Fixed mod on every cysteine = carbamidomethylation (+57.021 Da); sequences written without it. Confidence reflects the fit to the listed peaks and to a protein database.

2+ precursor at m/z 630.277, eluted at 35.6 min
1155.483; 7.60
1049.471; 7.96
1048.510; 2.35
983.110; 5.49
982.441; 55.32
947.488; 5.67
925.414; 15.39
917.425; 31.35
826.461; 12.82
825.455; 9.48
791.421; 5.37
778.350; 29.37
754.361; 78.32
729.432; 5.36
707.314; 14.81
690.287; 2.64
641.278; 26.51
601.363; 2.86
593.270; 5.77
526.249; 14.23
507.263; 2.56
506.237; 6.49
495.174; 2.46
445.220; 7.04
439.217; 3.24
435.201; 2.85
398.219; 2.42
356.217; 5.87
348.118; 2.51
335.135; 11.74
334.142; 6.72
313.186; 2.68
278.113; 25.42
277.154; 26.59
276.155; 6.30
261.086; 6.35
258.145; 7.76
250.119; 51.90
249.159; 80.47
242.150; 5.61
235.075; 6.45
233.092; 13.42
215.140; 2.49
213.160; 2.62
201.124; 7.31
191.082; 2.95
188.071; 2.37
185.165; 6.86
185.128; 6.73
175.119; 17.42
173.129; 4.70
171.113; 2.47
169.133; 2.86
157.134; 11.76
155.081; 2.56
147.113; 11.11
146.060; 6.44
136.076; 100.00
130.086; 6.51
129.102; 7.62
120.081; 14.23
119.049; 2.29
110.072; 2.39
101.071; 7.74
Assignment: NYGFANSAMER
Est. probability: 99%
Not ruled out: n/a
Share of listed intensity explained: 42%; Measured neutral mass: 1258.539 Da
Peaks accounted for: imm. F 120.081, imm. Y 136.076, y1 175.119, a2 250.119, b2-NH3 261.086, b2 278.113, b3 335.135, y3 435.201, y4 506.237, y5 593.270, y6-NH3 690.287, y6 707.314, y7 778.350, y8 925.414, y9 982.441

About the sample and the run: Sample: Homo sapiens. Experimental condition: method: Q Exactive, LC-MS/MS. MS2 fragmentation method: HCD.